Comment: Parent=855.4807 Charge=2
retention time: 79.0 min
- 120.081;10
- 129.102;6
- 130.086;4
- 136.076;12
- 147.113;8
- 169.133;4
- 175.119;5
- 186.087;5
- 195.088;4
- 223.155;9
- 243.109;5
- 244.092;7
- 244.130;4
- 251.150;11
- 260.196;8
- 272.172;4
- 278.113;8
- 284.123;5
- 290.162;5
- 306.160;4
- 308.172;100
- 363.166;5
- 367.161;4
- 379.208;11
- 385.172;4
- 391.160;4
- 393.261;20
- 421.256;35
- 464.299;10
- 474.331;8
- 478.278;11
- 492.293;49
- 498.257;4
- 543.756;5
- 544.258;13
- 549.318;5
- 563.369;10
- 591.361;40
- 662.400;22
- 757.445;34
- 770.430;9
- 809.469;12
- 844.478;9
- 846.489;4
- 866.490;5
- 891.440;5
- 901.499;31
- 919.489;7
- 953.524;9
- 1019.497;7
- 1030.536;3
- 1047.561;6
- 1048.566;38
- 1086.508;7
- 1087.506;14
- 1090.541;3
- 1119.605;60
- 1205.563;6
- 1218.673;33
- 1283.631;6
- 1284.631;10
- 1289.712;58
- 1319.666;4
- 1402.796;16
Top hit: LGHIAVAFGSPGETLLK - very high
Mods: none
Monoisotopic mass: 1708.9512 Da
Precursor mass error: -2.5 ppm
Share of listed intensity explained: 80%
Peak labels:
mz,ion
120.081,F immonium
129.102,y1-H2O
130.086,y1-NH3
147.113,y1
195.088,int. GH
223.155,int. HI-CO
251.150,int. HI
260.196,y2
284.123,int. PGE
290.162,b3-H2O
308.172,b3
363.166,int. AFGS
379.208,int. GHIA
385.172,int. PGET
393.261,a4
421.256,b4
464.299,a5
474.331,y4
492.293,b5
498.257,int. PGETL
563.369,a6
591.361,b6
662.400,b7
757.445,y7
770.430,y15++
809.469,b8
844.478,y8
866.490,b9
901.499,y9
953.524,b10
1048.566,y10
1119.605,y11
1218.673,y12
1289.712,y13
1319.666,b14-H2O
1402.796,y14

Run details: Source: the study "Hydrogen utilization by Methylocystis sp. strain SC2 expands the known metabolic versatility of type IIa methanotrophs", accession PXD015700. organism=Methylocystis hydrogenophila. Digestion protease: trypsin. Measured on Q Exactive.